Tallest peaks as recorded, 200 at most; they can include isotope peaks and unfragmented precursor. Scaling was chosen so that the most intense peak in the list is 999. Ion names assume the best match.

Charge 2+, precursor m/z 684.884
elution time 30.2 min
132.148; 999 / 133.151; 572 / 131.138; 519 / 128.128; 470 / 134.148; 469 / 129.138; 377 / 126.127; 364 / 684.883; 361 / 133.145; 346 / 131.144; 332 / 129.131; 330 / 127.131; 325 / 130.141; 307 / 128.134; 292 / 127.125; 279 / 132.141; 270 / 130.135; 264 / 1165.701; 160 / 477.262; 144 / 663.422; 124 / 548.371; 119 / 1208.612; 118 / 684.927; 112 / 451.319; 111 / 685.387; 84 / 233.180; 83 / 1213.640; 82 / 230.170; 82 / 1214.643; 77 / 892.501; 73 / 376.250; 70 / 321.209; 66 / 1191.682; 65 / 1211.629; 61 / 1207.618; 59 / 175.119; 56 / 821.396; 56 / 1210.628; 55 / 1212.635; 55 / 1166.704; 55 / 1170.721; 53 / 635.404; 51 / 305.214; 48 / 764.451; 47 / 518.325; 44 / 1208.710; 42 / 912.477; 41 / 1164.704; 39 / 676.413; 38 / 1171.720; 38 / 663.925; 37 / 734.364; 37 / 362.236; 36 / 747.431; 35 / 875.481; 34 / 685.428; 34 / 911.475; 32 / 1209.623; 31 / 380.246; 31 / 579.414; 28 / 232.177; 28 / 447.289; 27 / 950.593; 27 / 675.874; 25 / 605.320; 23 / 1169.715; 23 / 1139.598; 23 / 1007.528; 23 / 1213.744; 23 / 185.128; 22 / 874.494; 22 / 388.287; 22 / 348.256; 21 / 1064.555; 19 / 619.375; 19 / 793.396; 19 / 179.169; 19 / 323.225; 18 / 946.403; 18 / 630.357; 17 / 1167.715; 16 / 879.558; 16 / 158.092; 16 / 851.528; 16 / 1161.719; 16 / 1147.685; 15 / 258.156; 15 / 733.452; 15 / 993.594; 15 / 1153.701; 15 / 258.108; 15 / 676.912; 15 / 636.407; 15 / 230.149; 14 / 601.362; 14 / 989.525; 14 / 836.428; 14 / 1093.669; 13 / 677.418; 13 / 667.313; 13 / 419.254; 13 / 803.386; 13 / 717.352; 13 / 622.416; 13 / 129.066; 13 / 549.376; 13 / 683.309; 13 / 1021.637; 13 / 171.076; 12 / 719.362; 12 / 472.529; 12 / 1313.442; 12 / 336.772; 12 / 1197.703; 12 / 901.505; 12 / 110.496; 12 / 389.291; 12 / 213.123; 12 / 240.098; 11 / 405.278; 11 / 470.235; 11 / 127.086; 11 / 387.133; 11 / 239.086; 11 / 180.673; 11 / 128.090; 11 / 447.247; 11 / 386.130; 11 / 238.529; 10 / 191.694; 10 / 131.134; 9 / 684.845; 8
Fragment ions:
mz,ion
132.148,reporter
133.151,reporter
131.138,reporter
128.128,reporter
134.148,reporter
129.138,reporter
126.127,reporter
684.883,parent++
133.145,reporter
131.144,reporter
129.131,reporter
127.131,reporter
130.141,reporter
128.134,reporter
127.125,reporter
132.141,reporter
130.135,reporter
477.262,b2+
548.371,y2+
451.319,y1+
685.387,parent++ iso1
892.501,y5+
821.396,b5+
635.404,y3+
305.214,whole tag
764.451,y4+
734.364,b4+
362.236,b1+
875.481,y5-NH3+
675.874,parent-H2O++
605.320,b3+
1007.528,y6+
874.494,y5-H2O+
793.396,a5+
636.407,y3+ iso1
989.525,y6-H2O+
803.386,b5-H2O+
549.376,y2+ iso1
131.134,reporter
Proposed peptides:
#1 [TMTpro]-GN[Deamidated]QESPK[TMTpro]: 99%
Mods: a TMTpro tag on the N-terminus, deamidation on N2 and a TMTpro tag on K7
Calculated mass: 1367.7542 Da
Explained intensity: 74%
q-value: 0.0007
Protein: Fibronectin (FN1, P02751)
Protein positions: 1071-1077
Measured neutral mass: 1367.753 Da
Stretches of unproven order: none

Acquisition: The material is from Homo sapiens. Proteolytic enzyme: trypsin. Measured on Orbitrap Exploris 480 (HCD).